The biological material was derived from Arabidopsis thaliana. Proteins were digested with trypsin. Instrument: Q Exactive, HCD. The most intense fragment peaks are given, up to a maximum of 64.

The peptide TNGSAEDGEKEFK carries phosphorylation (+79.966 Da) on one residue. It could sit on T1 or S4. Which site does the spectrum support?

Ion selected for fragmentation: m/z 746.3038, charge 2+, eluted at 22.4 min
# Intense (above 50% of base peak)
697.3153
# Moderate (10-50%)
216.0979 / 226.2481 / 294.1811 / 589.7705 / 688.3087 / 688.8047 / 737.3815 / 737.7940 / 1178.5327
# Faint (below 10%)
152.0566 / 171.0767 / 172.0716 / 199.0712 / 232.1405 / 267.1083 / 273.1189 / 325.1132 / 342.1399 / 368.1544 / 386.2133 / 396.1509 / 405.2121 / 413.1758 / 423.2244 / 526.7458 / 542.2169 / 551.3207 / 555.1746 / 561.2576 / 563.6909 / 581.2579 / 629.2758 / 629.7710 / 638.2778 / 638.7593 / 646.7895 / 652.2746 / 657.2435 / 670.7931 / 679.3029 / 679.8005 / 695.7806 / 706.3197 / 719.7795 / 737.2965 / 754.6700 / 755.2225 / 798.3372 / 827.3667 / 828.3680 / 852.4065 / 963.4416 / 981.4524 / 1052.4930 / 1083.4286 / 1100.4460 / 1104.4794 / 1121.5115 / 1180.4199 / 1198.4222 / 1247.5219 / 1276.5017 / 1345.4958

b2 at 216.0979, b3 at 273.1189 and y11^2 at 638.7593: consistent with S4, not with T1. TNGS(ph)AEDGEKEFK, with S4 as the site.

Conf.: 99%
Fragment assignments:
int NG: 172.0716
b2-NH3: 199.0712
b2: 216.0979
b3: 273.1189
y2: 294.1811
b4-H3PO4: 342.1399
y3-H2O: 405.2121
b5-H3PO4: 413.1758
y3: 423.2244
y9^2: 526.7458
b6-H3PO4: 542.2169
y4: 551.3207
y10-H3PO4^2: 561.2576
y11-H3PO4^2: 589.7705
y11^2: 638.7593
y12-H3PO4^2: 646.7895
b7-H3PO4: 657.2435
y12^2: 695.7806
p-H3PO4^2: 697.3153
p-H2O^2: 737.2965
y6: 737.3815
p-NH3^2: 737.7940
b7: 755.2225
y7: 852.4065
y8-H2O: 963.4416
y8: 981.4524
y9: 1052.4930
b11-H3PO4: 1100.4460
y10-H3PO4: 1121.5115
y11-H3PO4: 1178.5327
b11-H2O: 1180.4199
b11: 1198.4222
b12-H3PO4: 1247.5219
y11: 1276.5017
b12: 1345.4958